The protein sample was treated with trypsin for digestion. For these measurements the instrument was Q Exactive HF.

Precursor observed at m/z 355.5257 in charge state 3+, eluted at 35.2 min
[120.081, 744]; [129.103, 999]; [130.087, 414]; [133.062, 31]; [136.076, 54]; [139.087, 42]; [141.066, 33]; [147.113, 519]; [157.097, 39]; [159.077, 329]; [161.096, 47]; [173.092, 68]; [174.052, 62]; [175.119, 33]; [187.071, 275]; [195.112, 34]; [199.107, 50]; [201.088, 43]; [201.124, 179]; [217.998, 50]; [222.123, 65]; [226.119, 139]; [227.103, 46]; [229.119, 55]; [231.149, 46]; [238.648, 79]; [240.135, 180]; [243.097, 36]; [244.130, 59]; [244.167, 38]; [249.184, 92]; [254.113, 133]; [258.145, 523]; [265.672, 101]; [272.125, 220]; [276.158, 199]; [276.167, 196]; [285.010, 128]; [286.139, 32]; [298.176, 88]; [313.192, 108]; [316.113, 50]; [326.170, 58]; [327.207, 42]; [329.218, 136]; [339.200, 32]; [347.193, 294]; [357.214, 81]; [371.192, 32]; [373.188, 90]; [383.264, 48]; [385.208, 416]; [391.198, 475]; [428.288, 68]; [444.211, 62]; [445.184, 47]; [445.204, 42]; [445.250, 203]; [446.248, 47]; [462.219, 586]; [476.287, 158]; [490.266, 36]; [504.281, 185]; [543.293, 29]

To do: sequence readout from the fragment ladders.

A precursor at m/z 355.5257 with charge 3+ means a neutral mass of 1063.555 Da.

The y ladder begins at 19.018 (water plus a proton) and is read from the C-terminus:
y1 147.113: +128.095 = K
y2 276.158: +129.045 = E
y3 347.193: +71.035 = A
y4 462.219: +115.026 = D
Taking the last y ion from MH+ leaves 602.34 = unidentified residues

b ladder as read from the N-terminus, with a proton (1.007) as the base:
b2 276.167: +275.160 = possibly F + K (order not shown)
b3 391.198: +115.031 = D
b4 504.281: +113.083 = L/I

From b 504.281, y 462.219 and the neutral mass: 99.07 = V

That gives [275.160]DLVDAEK; these steps do not settle the rest. Read L as L or I.

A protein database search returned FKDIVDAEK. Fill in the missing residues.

- FK: calculated 275.163, observed 275.160
Total: 1063.555 Da calculated, 1063.555 Da from the precursor.

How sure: 0.99
Ions assigned: y1+ +K 147.113, y2+ +E 276.158, y3+ +A 347.193, y4+ +D 462.219, b2+ +FK 276.167, b3+ +D 391.198, b4+ +I 504.281, y1-H2O+ 129.103, y1-NH3+ 130.087, y2-H2O+ 258.145, y4-H2O+ 444.211, b3-H2O+ 373.188, b4-NH3++ 244.130, a4+ 476.287, int. DA-CO 159.077, int. AE-CO 173.092, int. DA 187.071, int. AE 201.088, int. DI-CO 201.124, int. DI 229.119, int. VDA 286.139, int. DAE 316.113, int. KDI 357.214, Imm-F 120.081